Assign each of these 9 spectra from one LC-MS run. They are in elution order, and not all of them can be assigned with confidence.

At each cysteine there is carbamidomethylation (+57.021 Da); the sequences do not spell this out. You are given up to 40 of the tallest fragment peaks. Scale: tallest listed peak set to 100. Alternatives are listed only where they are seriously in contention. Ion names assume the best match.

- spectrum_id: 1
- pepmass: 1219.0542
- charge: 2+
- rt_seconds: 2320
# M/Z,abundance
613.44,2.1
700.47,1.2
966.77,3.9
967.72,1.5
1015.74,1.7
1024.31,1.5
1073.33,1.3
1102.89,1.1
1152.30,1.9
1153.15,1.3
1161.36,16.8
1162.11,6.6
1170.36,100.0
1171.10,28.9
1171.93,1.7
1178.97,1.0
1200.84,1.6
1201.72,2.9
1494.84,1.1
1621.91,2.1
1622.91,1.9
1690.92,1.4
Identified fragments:
613.44 y(5)
1621.91 y(13)
1690.92 y(14)-H3PO4
966.77 y(16)-H3PO4++
1170.36 precursor-H3PO4++
1622.91 y(13) iso1
Candidates:
* YEDIKS[Phospho]KEEQELHDIHSTR (medium, 75%)
Observed mass: 2436.094 Da

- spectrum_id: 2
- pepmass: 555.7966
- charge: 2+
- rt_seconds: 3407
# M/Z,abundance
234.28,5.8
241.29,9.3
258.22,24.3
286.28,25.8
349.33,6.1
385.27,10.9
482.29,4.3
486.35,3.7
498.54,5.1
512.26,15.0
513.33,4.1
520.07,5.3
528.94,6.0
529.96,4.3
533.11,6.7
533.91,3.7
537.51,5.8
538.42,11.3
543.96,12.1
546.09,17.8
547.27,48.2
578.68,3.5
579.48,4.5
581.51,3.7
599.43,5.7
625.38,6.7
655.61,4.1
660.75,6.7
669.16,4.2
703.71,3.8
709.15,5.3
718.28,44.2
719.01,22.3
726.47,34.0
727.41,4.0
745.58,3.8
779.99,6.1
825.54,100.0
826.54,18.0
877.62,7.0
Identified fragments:
234.28 y(2)
349.33 y(3)
512.26 y(4)
625.38 y(5)
726.47 y(6)
825.54 y(7)
286.28 b(2)
385.27 b(3)
486.35 b(4)
599.43 b(5)
877.62 b(7)
581.51 b(5)-H2O
258.22 a(2)
547.27 precursor-H2O++
513.33 y(4) iso1
727.41 y(6) iso1
826.54 y(7) iso1
Candidates:
* WVVTLYN[Deamidated]SK (high, 99%)
Modified residues: deamidation on N7; Molecular formula: C53H79N11O15; Calculated mass: 1109.5757 Da; Explained intensity: 62%; Bonds covered: 6 of 8; Taxon: Mus musculus; Observed mass: 1109.579 Da

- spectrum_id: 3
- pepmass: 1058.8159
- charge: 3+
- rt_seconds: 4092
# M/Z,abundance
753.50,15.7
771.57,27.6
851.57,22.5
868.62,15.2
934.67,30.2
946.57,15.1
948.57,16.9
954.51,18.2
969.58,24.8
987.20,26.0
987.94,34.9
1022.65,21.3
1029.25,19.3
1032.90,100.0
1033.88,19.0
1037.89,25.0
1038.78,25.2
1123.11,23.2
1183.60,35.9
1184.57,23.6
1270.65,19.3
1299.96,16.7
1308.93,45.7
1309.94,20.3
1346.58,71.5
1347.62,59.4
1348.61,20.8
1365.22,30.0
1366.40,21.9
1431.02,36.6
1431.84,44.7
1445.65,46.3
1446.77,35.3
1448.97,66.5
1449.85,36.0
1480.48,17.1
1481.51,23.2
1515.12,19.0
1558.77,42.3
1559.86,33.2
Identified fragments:
851.57 y(14)++
1123.11 y(19)++
1308.93 y(22)++
1431.02 y(24)++
987.94 y(25)+++
1022.65 b(18)++
1270.65 b(22)++
1515.12 b(26)++
868.62 y(7)-NH3
969.58 b(9)-H2O
Candidates:
* TLVMLDEQGEQ[Deamidated]LDRVEEGMN[Deamidated]HINQDMK (very low, 20%)
* TLVMLDEQGEQLDRVEEGMN[Deamidated]HIN[Deamidated]QDMK (very low, 10%)
* TLVMLDEQGEQ[Deamidated]LDRVEEGMNHIN[Deamidated]QDMK (very low, 10%)
* TLVMLDEQ[Deamidated]GEQLDRVEEGMN[Deamidated]HINQDMK (very low, 5%)
Observed mass: 3173.426 Da

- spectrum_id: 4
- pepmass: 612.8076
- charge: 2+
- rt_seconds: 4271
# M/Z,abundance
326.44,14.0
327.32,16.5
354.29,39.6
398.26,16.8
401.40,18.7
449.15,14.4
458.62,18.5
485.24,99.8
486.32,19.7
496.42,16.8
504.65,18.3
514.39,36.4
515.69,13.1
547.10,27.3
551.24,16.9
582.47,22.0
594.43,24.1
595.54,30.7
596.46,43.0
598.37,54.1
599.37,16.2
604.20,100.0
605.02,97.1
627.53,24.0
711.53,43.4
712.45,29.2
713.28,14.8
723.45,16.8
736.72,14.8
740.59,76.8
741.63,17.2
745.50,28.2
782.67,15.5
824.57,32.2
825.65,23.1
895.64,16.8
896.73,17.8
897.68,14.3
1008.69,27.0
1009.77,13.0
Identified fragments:
327.32 y(3)
398.26 y(4)
485.24 y(5)
598.37 y(6)
711.53 y(7)
824.57 y(8)
895.64 y(9)
1008.69 y(10)
401.40 b(4)
514.39 b(5)
627.53 b(6)
740.59 b(7)
496.42 b(5)-H2O
604.20 precursor-H2O++
486.32 y(5) iso1
599.37 y(6) iso1
741.63 b(7) iso1
1009.77 y(10) iso1
Candidates:
* TDLALILSAGDN and a sodium ion in place of a proton (+21.982 Da), position not fixed by the fragments (fairly high, 90%)
Taxon: Mus musculus; Observed mass: 1223.601 Da

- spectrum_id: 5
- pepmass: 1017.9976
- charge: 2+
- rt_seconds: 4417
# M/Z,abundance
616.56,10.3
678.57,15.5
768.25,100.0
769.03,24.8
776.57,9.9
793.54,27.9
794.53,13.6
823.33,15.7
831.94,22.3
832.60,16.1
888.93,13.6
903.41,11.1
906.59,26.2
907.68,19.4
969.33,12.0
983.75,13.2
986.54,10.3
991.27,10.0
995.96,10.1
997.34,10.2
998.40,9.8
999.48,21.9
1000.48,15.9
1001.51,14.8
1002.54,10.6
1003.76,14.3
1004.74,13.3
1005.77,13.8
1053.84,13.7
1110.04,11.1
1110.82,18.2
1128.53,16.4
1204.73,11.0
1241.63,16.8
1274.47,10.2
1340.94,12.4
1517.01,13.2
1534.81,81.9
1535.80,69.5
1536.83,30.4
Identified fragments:
678.57 y(5)
793.54 y(6)
906.59 y(7)
1534.81 y(13)
768.25 y(13)++
831.94 y(14)++
1128.53 b(10)
1241.63 b(11)
997.34 b(9)-H2O
794.53 y(6) iso1
907.68 y(7) iso1
1535.80 y(13) iso1
Candidates:
* EEIQPGDM[Oxidation]VIIDQFIDR at M+1 (fairly high, 90%)
Modified residues: oxidation on M8; Molecular formula: C88H140N22O31S; Calculated mass: 2032.9776 Da; Explained intensity: 52%; Bonds covered: 5 of 16; Taxon: Mus musculus; Observed mass: 2033.981 Da (M+1 peak)

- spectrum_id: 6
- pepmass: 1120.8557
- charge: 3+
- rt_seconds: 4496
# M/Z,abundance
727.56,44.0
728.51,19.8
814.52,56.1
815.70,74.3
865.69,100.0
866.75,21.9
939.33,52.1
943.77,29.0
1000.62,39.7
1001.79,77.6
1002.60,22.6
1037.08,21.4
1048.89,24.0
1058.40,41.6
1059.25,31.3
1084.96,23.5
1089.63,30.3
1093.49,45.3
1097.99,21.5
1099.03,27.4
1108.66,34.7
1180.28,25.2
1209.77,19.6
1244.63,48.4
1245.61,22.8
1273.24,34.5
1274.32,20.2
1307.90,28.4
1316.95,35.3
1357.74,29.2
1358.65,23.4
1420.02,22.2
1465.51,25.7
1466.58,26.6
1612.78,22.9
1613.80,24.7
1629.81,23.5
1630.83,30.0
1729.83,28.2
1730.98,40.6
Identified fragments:
727.56 y(7)
814.52 y(8)
1000.62 y(10)
1244.63 y(12)
1357.74 y(13)
1729.83 y(17)
865.69 y(17)++
939.33 y(18)++
1629.81 b(13)
815.70 b(13)++
1001.79 b(17)++
1058.40 b(18)++
1180.28 b(20)++
1273.24 b(22)++
1316.95 b(23)++
1465.51 b(26)++
1612.78 b(13)-NH3
1307.90 b(23)-H2O++
728.51 y(7) iso1
1245.61 y(12) iso1
1358.65 y(13) iso1
1613.80 b(13)-NH3 iso1
Candidates:
* QFRPPM[Oxidation]GSYCLEFPAGFIEDGESPEAAALR at M+2 (low, 45%)
* Q[Deamidated]FRPPM[Oxidation]GSYCLEFPAGFIEDGESPEAAALR at M+1 (low, 45%)
Taxon: Mus musculus; Observed mass: 3359.545 Da (M+2 peak)

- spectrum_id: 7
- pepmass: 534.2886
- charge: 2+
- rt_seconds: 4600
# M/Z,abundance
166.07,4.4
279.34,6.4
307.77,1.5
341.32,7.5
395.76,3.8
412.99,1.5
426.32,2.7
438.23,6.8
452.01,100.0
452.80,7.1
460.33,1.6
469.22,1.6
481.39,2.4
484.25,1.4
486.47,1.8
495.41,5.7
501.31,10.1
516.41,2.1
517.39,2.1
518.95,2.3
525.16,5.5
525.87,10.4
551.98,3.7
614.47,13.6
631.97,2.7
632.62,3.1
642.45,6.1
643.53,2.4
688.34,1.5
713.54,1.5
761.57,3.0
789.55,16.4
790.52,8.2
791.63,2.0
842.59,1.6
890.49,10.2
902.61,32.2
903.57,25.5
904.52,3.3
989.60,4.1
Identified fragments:
166.07 y(1)
279.34 y(2)
426.32 y(3)
438.23 b(4)
495.41 b(5)
642.45 b(6)
789.55 b(7)
902.61 b(8)
452.01 b(8)++
614.47 a(6)
761.57 a(7)
643.53 b(6) iso1
790.52 b(7) iso1
Candidates:
* RPPSGFFLF (high, 99%)
Modified residues: none; Molecular formula: C54H74N12O11; Calculated mass: 1066.5600 Da; Explained intensity: 63%; Bonds covered: 5 of 8; Taxon: Mus musculus; Observed mass: 1066.563 Da

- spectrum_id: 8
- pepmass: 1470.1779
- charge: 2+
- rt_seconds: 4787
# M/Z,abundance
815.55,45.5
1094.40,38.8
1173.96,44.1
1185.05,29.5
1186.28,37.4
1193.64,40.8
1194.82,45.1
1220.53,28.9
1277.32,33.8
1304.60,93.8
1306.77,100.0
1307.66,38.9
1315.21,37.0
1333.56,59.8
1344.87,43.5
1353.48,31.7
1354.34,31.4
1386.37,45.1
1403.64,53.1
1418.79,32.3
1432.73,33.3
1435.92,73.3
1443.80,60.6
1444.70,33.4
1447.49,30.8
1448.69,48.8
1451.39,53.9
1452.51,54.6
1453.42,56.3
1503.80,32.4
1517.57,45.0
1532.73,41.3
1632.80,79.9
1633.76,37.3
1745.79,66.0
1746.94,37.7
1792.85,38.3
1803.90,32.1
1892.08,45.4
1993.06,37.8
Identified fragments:
815.55 y(7)
1193.64 y(10)
1306.77 y(11)
1435.92 y(12)
1173.96 y(20)++
1333.56 b(12)
1432.73 b(13)
1503.80 b(14)
1632.80 b(15)
1745.79 b(16)
1220.53 b(22)-H2O++ or b(22)-NH3++
1307.66 y(11) iso1
1633.76 b(15) iso1
1746.94 b(16) iso1
Candidates:
* TMVGFGPEDDHFVAELTYNYGIGDYK at M+1 (low, 60%)
* TMVGFGPEDDHFVAELTYN[Deamidated]YGIGDYK (very low, 30%)
Taxon: Mus musculus; Observed mass: 2938.341 Da (M+1 peak)

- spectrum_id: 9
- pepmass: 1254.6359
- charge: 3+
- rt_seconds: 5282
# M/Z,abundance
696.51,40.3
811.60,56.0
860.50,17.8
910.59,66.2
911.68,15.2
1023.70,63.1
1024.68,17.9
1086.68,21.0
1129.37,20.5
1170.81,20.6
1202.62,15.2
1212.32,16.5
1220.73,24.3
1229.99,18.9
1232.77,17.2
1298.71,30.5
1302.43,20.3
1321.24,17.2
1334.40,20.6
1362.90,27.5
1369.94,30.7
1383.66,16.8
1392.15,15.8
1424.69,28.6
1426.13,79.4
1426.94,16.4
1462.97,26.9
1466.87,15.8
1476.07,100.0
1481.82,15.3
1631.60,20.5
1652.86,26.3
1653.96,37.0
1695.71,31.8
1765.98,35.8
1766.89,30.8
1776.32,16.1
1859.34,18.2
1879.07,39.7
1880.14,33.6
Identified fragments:
696.51 y(6)
811.60 y(7)
910.59 y(8)
1023.70 y(9)
1462.97 y(25)++
1653.96 y(29)++
1652.86 b(14)
1765.98 b(15)
1879.07 b(16)
1298.71 b(22)++
1334.40 b(23)++
1369.94 b(24)++
1426.13 b(25)++
1476.07 b(26)++
1631.60 b(29)++
1695.71 b(30)++
1466.87 b(26)-H2O++
911.68 y(8) iso1
1024.68 y(9) iso1
1766.89 b(15) iso1
1880.14 b(16) iso1
Candidates:
* VELLPALTDNYM[Oxidation]YLIIDEDTQEAAIVDPVQPQK at M+1 (fairly high, 90%)
Modified residues: oxidation on M12; Molecular formula: C168H266N38O57S; Calculated mass: 3759.8805 Da; Explained intensity: 69%; Bonds covered: 13 of 32; Taxon: Mus musculus; Observed mass: 3760.886 Da (M+1 peak)

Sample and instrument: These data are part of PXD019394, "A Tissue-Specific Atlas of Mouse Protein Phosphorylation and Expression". The sample analysed here came from Mus musculus. Experimental condition: run type: fraction series; material: brain; extract: whole proteome, in-gel tryptic digest; fraction: 10. Protein digestion was performed with trypsin. The instrument was LTQ Orbitrap, and the fragmentation method was CID. Fragment m/z values are accurate only to about 0.5.